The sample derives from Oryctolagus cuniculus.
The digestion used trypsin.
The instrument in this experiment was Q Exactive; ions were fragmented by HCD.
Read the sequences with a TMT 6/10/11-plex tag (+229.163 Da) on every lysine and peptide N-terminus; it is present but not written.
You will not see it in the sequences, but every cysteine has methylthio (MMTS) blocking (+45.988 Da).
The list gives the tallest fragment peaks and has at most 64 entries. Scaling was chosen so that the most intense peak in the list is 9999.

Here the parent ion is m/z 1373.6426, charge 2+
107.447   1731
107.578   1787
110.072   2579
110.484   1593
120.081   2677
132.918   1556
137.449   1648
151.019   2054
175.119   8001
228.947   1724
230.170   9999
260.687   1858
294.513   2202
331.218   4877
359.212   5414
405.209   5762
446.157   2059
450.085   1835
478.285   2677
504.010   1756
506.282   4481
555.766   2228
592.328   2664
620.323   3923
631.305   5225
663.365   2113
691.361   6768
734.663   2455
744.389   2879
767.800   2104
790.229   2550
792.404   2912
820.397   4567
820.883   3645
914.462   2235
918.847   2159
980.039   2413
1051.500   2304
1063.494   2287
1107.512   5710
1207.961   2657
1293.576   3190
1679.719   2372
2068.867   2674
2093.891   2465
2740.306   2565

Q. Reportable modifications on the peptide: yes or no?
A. No, none to report.

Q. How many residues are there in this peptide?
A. It has 21 residues.

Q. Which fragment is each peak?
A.
ion	m/z
whole tag	230.170
y1	175.119
b4	691.361
y3	405.209
y9	1107.512
b1	359.212
y5	631.305
a1	331.218
b5	820.397
b2	506.282
b3	620.323
y11	1293.576
a5	792.404
y6	744.389
imm(F)	120.081
a2	478.285
a3	592.328
imm(H)	110.072
b7-NH3	1051.500
a4	663.365

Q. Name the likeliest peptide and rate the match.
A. EFNAETFTFHADICTLPETER [0.99]

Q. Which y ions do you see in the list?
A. y1, y3, y5, y6, y9 and y11.